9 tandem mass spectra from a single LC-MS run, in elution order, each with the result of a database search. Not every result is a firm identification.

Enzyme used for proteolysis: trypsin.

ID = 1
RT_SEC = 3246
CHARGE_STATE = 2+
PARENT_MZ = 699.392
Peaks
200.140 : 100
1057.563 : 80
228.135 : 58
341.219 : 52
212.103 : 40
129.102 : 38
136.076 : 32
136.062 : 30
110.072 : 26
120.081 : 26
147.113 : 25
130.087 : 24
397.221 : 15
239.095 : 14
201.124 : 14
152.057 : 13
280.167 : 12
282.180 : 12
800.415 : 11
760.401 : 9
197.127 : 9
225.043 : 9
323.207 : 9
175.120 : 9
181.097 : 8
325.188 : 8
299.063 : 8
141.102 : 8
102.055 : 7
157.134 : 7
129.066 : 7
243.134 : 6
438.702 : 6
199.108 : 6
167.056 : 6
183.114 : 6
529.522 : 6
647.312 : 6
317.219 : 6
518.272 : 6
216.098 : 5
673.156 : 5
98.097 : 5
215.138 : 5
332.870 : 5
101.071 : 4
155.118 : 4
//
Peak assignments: 101.071 is immonium Q | 102.055 is immonium E | 175.120 is y1 | 181.097 is PT-H2O internal | 183.114 is TV-H2O internal | 199.108 is PT internal | 200.140 is a2 | 201.124 is TV internal | 215.138 is IE-CO internal | 216.098 is TN internal | 228.135 is b2 | 243.134 is IE internal | 323.207 is b3-H2O | 341.219 is b3 | 518.272 is y4 | 647.312 is y5 | 760.401 is y6 | 1057.563 is y9
Candidates, best first:
* NLIPTVIEQTNR (high)
Intensity explained: 48%; Bonds covered: 6 of 11; Order taken from the database: N1-L2, P4-V6, Q9-N11

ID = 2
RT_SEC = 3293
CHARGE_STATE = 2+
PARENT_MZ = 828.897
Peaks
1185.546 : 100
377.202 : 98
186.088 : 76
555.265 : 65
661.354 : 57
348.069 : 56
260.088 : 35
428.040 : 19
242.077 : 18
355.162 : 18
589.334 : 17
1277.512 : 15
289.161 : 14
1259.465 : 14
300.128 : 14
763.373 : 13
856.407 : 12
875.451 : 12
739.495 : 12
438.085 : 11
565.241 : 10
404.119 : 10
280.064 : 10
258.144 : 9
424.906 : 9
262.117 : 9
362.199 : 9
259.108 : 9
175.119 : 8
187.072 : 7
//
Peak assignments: 175.119 is y1 | 242.077 is b3-H2O | 258.144 is GSL internal | 260.088 is b3 | 289.161 is y2 | 355.162 is b4-H2O | 555.265 is y4 | 856.407 is y7 | 1185.546 is y10
Candidates, best first:
* DGSLVSEIVSDHENR (fairly high)
Intensity explained: 36%; Bonds covered: 6 of 14; Order taken from the database: D1-S3, L4-V5, S6-I8, V9-D11, H12-E13
Probable second peptide in the scan: NANFTGEHFADQEFDVNAVTEK (3+), giving 186.088 is b2 | 300.128 is b3 | 377.202 is y3 | 661.354 is y6 | 875.451 is y8

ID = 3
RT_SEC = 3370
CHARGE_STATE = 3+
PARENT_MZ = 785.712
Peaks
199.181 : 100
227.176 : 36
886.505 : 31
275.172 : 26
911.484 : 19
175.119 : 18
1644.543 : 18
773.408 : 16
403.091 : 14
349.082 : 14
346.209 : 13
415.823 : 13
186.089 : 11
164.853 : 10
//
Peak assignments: 186.089 is GQ internal | 199.181 is a2 | 227.176 is b2 | 275.172 is y3 | 346.209 is y4 | 773.408 is y8 | 886.505 is y9
Candidates, best first:
* IIMC(cam)SAM(ox)GQQSM(ox)VIDAIQAGAK (very low)
* IIM(ox)C(cam)SAMGQQSM(ox)VIDAIQAGAK (very low)
* IIM(ox)C(cam)SAM(ox)GQQSMVIDAIQAGAK (very low)

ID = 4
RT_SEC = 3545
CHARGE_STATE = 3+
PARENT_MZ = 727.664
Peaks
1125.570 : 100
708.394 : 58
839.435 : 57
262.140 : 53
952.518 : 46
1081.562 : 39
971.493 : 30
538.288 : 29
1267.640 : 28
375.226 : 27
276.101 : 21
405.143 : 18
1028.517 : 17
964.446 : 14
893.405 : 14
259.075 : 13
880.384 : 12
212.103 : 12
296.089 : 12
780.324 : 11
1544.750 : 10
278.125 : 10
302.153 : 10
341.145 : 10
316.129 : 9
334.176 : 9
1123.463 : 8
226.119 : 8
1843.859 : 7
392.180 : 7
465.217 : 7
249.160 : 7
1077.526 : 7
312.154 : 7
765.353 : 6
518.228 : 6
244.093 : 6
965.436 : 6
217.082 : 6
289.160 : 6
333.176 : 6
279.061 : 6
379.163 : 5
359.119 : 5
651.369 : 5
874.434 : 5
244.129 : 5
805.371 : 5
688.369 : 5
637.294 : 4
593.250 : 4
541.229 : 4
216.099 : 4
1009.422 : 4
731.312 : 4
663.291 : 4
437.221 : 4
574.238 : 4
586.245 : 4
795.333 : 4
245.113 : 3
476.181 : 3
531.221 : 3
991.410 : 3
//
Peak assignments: 216.099 is a2 | 244.093 is b2 | 359.119 is b3 | 541.229 is b5-H2O | 637.294 is y5 | 765.353 is y6 | 880.384 is y7 | 991.410 is y8-H2O | 1009.422 is y8 | 1123.463 is y9
Candidates, best first:
* NEDVTIVMGVNEDQFDAER (fairly high)
Intensity explained: 7%; Bonds covered: 7 of 18; Order taken from the database: N1-E2, V4-V10, F15-R19

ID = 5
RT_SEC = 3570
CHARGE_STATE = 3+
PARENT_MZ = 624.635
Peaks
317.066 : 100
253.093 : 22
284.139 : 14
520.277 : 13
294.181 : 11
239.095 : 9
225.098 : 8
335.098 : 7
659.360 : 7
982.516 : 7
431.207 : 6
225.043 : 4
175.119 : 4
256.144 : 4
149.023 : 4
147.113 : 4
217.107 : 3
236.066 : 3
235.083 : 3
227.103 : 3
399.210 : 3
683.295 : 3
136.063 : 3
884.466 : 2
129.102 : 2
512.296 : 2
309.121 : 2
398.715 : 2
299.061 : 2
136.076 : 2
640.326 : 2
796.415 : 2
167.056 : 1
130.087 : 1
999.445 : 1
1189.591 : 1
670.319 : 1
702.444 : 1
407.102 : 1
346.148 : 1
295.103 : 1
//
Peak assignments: 129.102 is y1-H2O | 130.087 is y1-NH3 | 147.113 is y1 | 225.098 is a2 | 235.083 is b2-H2O | 253.093 is b2 | 294.181 is y2 | 431.207 is PWF internal | 520.277 is y4 | 683.295 is b5 | 1189.591 is y10
Candidates, best first:
* DHPWFVASQFHPEFK (fairly high)
Intensity explained: 27%; Bonds covered: 5 of 14; Order taken from the database: D1-H2, P3-F5, V6-H11, P12-E13

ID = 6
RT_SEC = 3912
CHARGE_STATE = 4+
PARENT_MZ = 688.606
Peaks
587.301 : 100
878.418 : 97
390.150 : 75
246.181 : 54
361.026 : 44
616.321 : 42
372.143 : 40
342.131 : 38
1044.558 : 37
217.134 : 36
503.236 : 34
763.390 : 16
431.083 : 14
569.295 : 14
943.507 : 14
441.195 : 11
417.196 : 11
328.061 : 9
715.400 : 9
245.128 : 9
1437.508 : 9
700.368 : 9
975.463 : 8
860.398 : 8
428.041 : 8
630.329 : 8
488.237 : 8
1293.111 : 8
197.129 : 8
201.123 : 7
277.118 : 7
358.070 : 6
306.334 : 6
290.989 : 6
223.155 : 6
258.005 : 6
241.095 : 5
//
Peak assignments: 201.123 is SL internal | 217.134 is PF-CO internal | 245.128 is PF internal | 246.181 is y2 | 342.131 is PED internal | 372.143 is b3-H2O | 390.150 is b3 | 417.196 is SLTD internal | 441.195 is PEDV internal | 488.237 is b8(2+) | 503.236 is b4 | 569.295 is y5-H2O | 587.301 is y5 | 616.321 is b5 | 630.329 is PFLTGN internal | 715.400 is y6 | 763.390 is b6 | 860.398 is b7-H2O | 878.418 is b7 | 943.507 is y8 | 975.463 is b8 | 1044.558 is y9
Candidates, best first:
* DHHIIFDPFLTGNSLTDIKPEDVK (fairly high)
Intensity explained: 82%; Bonds covered: 11 of 23; Order taken from the database: D1-H3, F9-L15, D17-I18, P20-D22, V23-K24

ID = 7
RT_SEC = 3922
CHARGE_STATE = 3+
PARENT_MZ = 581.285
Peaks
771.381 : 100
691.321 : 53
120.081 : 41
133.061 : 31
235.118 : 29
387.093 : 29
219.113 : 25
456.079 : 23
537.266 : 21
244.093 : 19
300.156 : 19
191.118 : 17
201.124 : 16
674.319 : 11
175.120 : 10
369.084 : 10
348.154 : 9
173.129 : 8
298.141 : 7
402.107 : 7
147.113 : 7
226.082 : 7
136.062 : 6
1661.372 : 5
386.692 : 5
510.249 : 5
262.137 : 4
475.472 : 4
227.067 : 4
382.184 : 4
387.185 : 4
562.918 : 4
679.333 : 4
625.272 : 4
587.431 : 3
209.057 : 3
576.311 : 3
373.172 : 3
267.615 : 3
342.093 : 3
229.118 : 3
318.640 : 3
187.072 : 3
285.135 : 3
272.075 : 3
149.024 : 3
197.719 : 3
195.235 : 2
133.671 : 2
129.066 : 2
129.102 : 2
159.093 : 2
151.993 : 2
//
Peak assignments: 120.081 is immonium F | 129.102 is y1-H2O | 147.113 is y1 | 226.082 is b2-H2O | 227.067 is b2-NH3 | 244.093 is b2 | 262.137 is y2 | 300.156 is LAD internal | 342.093 is b3-NH3 | 373.172 is y3-NH3 | 387.185 is DSLA internal | 510.249 is PHFQ internal | 537.266 is y4 | 625.272 is PHFQD internal | 674.319 is y5 | 771.381 is y6
Candidates, best first:
* DQDSLADIIPHFQDK (fairly high)
Intensity explained: 42%; Bonds covered: 6 of 14; Order taken from the database: D1-Q2, D3-I9, F12-Q13

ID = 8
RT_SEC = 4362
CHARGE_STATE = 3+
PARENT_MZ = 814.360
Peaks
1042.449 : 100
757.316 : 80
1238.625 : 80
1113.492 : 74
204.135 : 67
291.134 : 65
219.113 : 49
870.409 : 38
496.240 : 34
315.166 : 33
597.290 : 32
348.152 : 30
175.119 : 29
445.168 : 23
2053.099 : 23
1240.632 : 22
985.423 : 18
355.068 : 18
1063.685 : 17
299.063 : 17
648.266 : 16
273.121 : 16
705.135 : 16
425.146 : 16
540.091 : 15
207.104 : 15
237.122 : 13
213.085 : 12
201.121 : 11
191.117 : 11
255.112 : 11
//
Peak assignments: 191.117 is FA-CO internal | 204.135 is y2 | 219.113 is FA internal | 315.166 is y3-H2O | 425.146 is C(cam)TY internal | 496.240 is y4 | 597.290 is y5 | 757.316 is y6 | 870.409 is y7 | 985.423 is y8 | 1042.449 is y9 | 1113.492 is y10
Candidates, best first:
* STMETNIEGFFAAGDIC(cam)TYEGK (fairly high)
Intensity explained: 55%; Bonds covered: 8 of 21; Order taken from the database: S1-A12, Y19-E20, G21-K22

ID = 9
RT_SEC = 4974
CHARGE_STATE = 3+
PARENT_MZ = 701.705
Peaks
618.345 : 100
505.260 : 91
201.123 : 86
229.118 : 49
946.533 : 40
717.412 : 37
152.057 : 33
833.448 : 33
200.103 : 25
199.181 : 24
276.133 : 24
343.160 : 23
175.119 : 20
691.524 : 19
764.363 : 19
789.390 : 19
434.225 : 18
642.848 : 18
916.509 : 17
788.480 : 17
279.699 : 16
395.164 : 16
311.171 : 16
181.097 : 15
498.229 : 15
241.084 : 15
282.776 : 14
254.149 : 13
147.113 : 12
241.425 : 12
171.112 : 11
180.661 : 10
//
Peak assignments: 147.113 is y1 | 171.112 is GL internal | 200.103 is AQ internal | 201.123 is a2 | 229.118 is b2 | 276.133 is FQ internal | 434.225 is y4 | 505.260 is y5 | 618.345 is y6 | 717.412 is y7 | 916.509 is y9
Candidates, best first:
* DLFQSPTVEGLAQVIASAEK (fairly high)
Intensity explained: 54%; Bonds covered: 7 of 19; Order taken from the database: D1-L2, F3-L11, A12-Q13, S17-E19